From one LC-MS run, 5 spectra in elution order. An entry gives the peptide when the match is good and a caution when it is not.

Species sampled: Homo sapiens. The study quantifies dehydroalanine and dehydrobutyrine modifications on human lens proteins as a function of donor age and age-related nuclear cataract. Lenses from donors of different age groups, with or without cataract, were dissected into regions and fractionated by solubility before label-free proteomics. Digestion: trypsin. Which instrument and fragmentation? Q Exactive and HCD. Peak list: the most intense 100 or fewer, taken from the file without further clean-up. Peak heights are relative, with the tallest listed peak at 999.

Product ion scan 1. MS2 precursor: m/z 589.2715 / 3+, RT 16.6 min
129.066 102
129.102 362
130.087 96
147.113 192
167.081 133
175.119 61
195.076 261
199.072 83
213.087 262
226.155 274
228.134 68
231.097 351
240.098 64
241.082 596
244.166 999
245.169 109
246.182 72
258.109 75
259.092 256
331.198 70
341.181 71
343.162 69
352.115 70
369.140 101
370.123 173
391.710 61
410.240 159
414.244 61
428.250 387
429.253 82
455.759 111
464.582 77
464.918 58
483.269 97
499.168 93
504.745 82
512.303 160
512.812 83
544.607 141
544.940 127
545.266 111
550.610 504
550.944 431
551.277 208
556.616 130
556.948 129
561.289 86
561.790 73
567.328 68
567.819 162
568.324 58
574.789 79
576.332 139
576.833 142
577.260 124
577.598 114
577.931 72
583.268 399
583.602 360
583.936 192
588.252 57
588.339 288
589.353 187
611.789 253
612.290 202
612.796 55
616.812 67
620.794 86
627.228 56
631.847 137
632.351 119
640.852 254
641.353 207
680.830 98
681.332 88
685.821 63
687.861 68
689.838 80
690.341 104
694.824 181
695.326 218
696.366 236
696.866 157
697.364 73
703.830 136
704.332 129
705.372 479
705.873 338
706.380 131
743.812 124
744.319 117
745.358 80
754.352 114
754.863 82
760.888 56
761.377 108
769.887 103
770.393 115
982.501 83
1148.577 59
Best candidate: EEEEQLKRES(ph)PSPK, 95%
What each peak is:
147.113 y1
244.166 y2
331.198 y3
428.250 y4
504.745 y8^2
561.289 y9^2
689.838 y11^2
259.092 b2
129.102 y1-H2O
130.087 y1-NH3
226.155 y2-H2O
410.240 y4-H2O
391.710 y7-H3PO4^2
455.759 y8-H3PO4^2
512.303 y9-H3PO4^2
576.332 y10-H3PO4^2
640.852 y11-H3PO4^2
680.830 y11-H2O^2
705.372 y12-H3PO4^2
745.358 y12-H2O^2
769.887 y13-H3PO4^2
241.082 b2-H2O
370.123 b3-H2O
499.168 b4-H2O
627.228 b5-H2O
620.794 b10-H3PO4^2
231.097 a2
556.616 parent-H3PO4^3
583.268 parent-H2O^3
240.098 internal EQ-H2O
258.109 internal EQ
414.244 internal KRE
245.169 y2 M+1
429.253 y4 M+1
556.948 parent-H3PO4^3 M+1
561.790 y9^2 M+1
576.833 y10-H3PO4^2 M+1
583.602 parent-H2O^3 M+1
583.936 parent-H2O^3 M+2
641.353 y11-H3PO4^2 M+1
681.332 y11-H2O^2 M+1
690.341 y11^2 M+1
705.873 y12-H3PO4^2 M+1
706.380 y12-H3PO4^2 M+2
770.393 y13-H3PO4^2 M+1

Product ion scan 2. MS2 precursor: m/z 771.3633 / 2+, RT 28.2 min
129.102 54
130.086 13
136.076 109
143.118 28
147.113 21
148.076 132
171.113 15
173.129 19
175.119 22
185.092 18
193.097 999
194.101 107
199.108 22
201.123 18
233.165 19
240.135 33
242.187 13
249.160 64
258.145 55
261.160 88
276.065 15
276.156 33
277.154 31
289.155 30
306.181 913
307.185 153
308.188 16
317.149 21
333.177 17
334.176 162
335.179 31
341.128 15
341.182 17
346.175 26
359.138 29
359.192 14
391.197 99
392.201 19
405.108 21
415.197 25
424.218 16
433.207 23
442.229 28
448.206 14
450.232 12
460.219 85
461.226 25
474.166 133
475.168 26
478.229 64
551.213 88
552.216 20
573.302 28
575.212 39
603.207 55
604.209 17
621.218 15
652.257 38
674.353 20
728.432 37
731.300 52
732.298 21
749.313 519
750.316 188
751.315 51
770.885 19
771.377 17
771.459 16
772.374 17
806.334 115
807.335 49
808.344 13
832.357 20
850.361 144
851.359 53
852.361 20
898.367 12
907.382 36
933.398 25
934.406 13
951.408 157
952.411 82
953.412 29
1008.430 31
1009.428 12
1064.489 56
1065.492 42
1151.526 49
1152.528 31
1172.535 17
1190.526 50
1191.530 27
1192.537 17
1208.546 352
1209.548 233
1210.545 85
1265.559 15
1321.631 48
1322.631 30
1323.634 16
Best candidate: (cam)-YLGSLTTPTC(cam)DEK, 70%; or none of these, 30%
What each peak is:
147.113 y1
276.156 y2
551.213 y4
652.257 y5
749.313 y6
850.361 y7
951.408 y8
1064.489 y9
1208.546 y11
1321.631 y12
334.176 b2
391.197 b3
478.229 b4
129.102 y1-H2O
130.086 y1-NH3
258.145 y2-H2O
731.300 y6-H2O
832.357 y7-H2O
933.398 y8-H2O
1190.526 y11-H2O
460.219 b4-H2O
573.302 b5-H2O
674.353 b6-H2O
193.097 a1
306.181 a2
450.232 a4
143.118 internal LG-CO
171.113 internal LG
173.129 internal SL-CO
199.108 internal TP
201.123 internal SL
276.065 internal C(cam)D
341.128 internal PTC(cam)-H2O
359.138 internal PTC(cam)
359.192 internal GSLT
405.108 internal C(cam)DE
474.166 internal PTC(cam)D
603.207 internal PTC(cam)DE
136.076 immonium Y
194.101 a1 M+1
307.185 a2 M+1
308.188 a2 M+2
335.179 b2 M+1
392.201 b3 M+1
461.226 b4-H2O M+1
475.168 internal PTC(cam)D M+1
552.216 y4 M+1
604.209 internal PTC(cam)DE M+1
732.298 y6-H2O M+1
750.316 y6 M+1
751.315 y6 M+2
851.359 y7 M+1
852.361 y7 M+2
934.406 y8-H2O M+1
952.411 y8 M+1
953.412 y8 M+2
1065.492 y9 M+1
1191.530 y11-H2O M+1
1192.537 y11-H2O M+2
1209.548 y11 M+1
1210.545 y11 M+2
1322.631 y12 M+1
1323.634 y12 M+2

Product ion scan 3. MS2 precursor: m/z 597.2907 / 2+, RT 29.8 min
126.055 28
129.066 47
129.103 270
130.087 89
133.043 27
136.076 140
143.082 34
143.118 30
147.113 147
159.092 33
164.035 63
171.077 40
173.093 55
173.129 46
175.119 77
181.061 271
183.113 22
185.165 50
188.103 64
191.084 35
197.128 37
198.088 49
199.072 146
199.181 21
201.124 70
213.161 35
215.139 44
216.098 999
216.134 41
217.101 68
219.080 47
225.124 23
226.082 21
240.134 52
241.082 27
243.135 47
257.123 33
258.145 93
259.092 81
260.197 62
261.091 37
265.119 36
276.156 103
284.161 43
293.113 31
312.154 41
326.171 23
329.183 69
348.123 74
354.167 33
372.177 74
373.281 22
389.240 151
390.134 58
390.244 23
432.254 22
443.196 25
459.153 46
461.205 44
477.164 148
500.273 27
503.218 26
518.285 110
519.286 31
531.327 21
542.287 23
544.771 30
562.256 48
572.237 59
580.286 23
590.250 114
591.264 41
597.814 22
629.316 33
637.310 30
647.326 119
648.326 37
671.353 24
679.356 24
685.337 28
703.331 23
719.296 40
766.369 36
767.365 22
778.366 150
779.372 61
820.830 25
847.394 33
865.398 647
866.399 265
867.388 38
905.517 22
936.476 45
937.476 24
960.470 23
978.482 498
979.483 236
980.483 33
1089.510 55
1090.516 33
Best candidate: SQISMEQ(deam)LEK, 99%
What each peak is:
147.113 y1
276.156 y2
389.240 y3
518.285 y4
647.326 y5
778.366 y6
865.398 y7
978.482 y8
216.098 b2
329.183 b3
129.103 y1-H2O
130.087 y1-NH3
258.145 y2-H2O
500.273 y4-H2O
629.316 y5-H2O
847.394 y7-H2O
960.470 y8-H2O
1089.510 y9-NH3
544.771 y9-H2O^2
198.088 b2-H2O
199.072 b2-NH3
312.154 b3-NH3
188.103 a2
173.129 internal IS-CO
183.113 internal IS-H2O
191.084 internal SM-CO
201.124 internal IS
215.139 internal Q(deam)L-CO
219.080 internal SM
241.082 internal EQ(deam)-H2O
243.135 internal Q(deam)L
259.092 internal EQ(deam)
261.091 internal ME
348.123 internal SME
354.167 internal EQ(deam)L-H2O
372.177 internal EQ(deam)L
390.134 internal MEQ(deam)
461.205 internal ISME
477.164 internal SMEQ(deam)
503.218 internal MEQ(deam)L
217.101 b2 M+1
390.244 y3 M+1
519.286 y4 M+1
648.326 y5 M+1
779.372 y6 M+1
866.399 y7 M+1
979.483 y8 M+1
980.483 y8 M+2
1090.516 y9-NH3 M+1

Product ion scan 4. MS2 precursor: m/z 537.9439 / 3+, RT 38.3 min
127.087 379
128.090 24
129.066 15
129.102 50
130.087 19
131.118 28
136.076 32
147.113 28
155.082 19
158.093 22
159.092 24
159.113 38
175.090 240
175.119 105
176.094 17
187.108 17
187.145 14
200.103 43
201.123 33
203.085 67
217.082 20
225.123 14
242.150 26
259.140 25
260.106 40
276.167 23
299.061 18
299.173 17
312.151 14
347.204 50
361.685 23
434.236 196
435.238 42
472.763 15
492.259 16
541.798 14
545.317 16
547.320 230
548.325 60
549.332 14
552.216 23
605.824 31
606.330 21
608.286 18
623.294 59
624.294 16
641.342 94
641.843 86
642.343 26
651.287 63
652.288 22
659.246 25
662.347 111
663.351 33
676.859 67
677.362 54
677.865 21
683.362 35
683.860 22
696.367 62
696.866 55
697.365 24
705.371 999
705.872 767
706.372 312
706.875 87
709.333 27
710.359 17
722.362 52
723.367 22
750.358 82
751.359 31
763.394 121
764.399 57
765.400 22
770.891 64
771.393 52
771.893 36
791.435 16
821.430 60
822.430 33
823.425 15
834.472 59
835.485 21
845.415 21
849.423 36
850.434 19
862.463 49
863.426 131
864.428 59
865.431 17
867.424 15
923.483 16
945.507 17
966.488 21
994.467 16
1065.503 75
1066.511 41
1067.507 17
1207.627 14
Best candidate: unknown

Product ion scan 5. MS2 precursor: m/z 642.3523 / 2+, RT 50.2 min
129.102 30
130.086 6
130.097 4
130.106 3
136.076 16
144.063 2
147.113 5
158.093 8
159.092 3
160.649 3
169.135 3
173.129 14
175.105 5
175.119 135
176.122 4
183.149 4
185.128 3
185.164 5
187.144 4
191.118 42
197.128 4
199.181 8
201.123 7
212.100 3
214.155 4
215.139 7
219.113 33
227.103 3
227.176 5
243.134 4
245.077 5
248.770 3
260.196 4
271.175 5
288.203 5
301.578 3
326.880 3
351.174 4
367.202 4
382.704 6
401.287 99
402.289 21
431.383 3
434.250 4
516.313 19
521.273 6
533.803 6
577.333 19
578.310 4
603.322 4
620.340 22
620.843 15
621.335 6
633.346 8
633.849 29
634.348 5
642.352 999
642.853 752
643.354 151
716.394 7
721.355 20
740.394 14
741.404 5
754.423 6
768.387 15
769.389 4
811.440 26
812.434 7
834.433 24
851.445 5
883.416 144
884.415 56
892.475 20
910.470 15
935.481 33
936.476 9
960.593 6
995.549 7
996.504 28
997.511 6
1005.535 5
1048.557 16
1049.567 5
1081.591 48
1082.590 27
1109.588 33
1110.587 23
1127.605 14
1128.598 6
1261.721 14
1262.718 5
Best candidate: AFLTLAEDILR plus a sodium ion in place of a proton (+21.982 Da), site not determined, 90%
What each peak is:
175.119 y1
288.203 y2
401.287 y3
516.313 y4
219.113 b2
768.387 b7
883.416 b8
996.504 b9
1109.588 b10
158.093 y1-NH3
271.175 y2-NH3
721.355 y6-NH3
834.433 y7-NH3
935.481 y8-NH3
1048.557 y9-NH3
191.118 a2
740.394 a7
1081.591 a10
633.346 parent-H2O^2
642.352 parent^2
185.128 internal LA
187.144 internal LT-CO
197.128 internal LT-H2O
199.181 internal IL-CO
215.139 internal LT
227.176 internal IL
176.122 y1 M+1
402.289 y3 M+1
642.853 parent^2 M+1
643.354 parent^2 M+2
741.404 a7 M+1
769.389 b7 M+1
884.415 b8 M+1
936.476 y8-NH3 M+1
997.511 b9 M+1
1049.567 y9-NH3 M+1
1082.590 a10 M+1
1110.587 b10 M+1